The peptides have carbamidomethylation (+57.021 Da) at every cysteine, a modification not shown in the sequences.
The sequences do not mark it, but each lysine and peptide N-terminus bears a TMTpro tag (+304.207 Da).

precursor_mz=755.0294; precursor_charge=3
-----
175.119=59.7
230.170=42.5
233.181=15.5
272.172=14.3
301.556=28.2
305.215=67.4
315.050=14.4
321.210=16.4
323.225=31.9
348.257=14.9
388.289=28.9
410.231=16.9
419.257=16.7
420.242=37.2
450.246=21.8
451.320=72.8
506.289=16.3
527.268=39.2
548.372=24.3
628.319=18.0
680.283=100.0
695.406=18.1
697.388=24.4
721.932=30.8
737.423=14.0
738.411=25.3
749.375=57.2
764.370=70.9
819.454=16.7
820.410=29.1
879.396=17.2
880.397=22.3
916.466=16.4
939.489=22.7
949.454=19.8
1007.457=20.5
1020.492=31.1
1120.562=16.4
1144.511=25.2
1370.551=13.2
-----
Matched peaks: 175.119 is y1 +R | 450.246 is y3 +FQ | 764.370 is y6 +GQE | 879.396 is y7 +D | 1007.457 is y8 +Q | 1144.511 is y9 +H | 419.257 is b1 +N | 506.289 is b2 +S | 749.375 is b5 +AGD | 820.410 is b6 +A | 949.454 is b7 +E | 1020.492 is b8 +A | 305.215 is cleaved tag
ID: NSAGDAEAVHQDGQEFQR
Est. probability: 0.99
PTMs: only the fixed ones | Elemental formula: C87[13C]7H144N28[15N]2O35 | Error: +3.4 ppm | Bonds covered: 12 of 17 | Source protein: E3 ubiquitin-protein ligase Praja-2 (Pja2, Q63364) | Location: 240-257 | Precursor neutral mass: 2262.066 Da

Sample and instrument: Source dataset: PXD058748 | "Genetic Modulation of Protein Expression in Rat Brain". The sample comes from Rattus norvegicus. Conditions of this sample: material: whole brain. The peptides come from proteins digested with trypsin. MS2 spectra: HCD, acquired on Orbitrap Fusion.